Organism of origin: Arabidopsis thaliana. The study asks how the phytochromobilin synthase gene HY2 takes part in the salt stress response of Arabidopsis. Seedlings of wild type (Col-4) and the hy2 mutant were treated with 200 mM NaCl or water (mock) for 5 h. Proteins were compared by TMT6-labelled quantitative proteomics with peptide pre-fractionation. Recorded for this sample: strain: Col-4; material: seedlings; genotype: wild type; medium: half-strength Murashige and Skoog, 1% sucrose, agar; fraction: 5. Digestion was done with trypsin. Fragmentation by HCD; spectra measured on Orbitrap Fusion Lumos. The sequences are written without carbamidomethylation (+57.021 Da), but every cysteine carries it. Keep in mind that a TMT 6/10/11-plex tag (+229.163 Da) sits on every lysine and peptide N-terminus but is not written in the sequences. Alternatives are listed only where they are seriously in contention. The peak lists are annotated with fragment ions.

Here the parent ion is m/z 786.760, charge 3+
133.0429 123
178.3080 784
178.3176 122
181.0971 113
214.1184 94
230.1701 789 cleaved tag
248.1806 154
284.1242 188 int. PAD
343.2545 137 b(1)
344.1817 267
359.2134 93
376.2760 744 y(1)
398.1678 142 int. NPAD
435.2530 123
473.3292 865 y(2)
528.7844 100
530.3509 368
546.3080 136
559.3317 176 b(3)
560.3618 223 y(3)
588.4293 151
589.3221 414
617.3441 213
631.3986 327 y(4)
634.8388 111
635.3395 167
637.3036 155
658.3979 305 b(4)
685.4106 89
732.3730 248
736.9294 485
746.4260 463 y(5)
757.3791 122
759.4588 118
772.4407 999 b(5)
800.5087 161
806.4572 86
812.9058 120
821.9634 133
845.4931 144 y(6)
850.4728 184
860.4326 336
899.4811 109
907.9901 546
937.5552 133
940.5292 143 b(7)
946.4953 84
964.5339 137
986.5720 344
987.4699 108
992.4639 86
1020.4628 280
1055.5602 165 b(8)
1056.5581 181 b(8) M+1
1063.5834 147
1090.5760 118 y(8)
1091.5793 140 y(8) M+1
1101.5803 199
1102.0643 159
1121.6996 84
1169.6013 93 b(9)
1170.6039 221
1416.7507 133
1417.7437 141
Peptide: ISEVNPADNVNMVDASPK
Certainty: probable
Formula: C95[13C]8H170N24[15N]2O34S; Theoretical neutral mass: 2357.2303 Da; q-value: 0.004; Measured neutral mass: 2357.258 Da